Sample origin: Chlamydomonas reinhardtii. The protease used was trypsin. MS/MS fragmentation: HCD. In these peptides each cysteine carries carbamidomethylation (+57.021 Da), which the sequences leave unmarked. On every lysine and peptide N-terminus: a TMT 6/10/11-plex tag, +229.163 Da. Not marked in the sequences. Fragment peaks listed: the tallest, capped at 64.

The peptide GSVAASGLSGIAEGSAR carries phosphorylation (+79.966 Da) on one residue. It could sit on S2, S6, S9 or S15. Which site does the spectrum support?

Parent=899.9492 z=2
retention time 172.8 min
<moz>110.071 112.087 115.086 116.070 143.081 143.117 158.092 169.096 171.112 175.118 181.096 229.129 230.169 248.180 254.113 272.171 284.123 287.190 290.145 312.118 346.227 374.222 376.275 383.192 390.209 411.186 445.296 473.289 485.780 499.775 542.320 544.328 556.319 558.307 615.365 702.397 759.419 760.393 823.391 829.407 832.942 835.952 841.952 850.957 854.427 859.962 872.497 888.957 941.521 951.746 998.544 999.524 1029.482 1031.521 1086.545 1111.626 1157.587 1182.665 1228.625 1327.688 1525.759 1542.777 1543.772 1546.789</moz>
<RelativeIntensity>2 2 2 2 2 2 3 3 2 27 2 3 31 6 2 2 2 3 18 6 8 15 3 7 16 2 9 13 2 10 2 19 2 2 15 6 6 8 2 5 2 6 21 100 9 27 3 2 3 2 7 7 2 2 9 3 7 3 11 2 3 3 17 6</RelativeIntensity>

Site assignment: S9 (GSVAASGLS[+79.9663]GIAEGSAR). S9 fits b(6) at 702.397, b(7) at 759.419 and b(8) at 872.497; the alternative, S6, fails to. Placement on S9 fits y(4) at 390.209 and y(8) at 760.393; placement on S15 does not. b(2) at 374.222, b(4) at 544.328 and b(5) at 615.365 will fit S9 but will not fit S2.

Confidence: 99%
Ion assignments:
  175.12 y(1) +R
  390.21 y(4) +GSA
  760.39 y(8)
  287.19 b(1) +G
  374.22 b(2) +S
  473.29 b(3) +V
  544.33 b(4) +A
  615.37 b(5) +A
  702.40 b(6) +S
  759.42 b(7) +G
  872.50 b(8) +L
  158.09 y(1)-17
  229.13 y(2)-17
  829.41 y(9)-98
  999.52 y(11)-98
  1086.55 y(12)-98
  1157.59 y(13)-98
  1228.63 y(14)-98
  1327.69 y(15)-98
  941.52 b(9)-98
  998.54 b(10)-98
  1111.63 b(11)-98
  1182.67 b(12)-98
  346.23 a(2)
  445.30 a(3)
  850.96 precursor-98^2
  115.09 int. AA-28
  143.08 int. AA
  143.12 int. VA-28
  171.11 int. VA
  112.09 imm(R-17)
  230.17 cleaved tag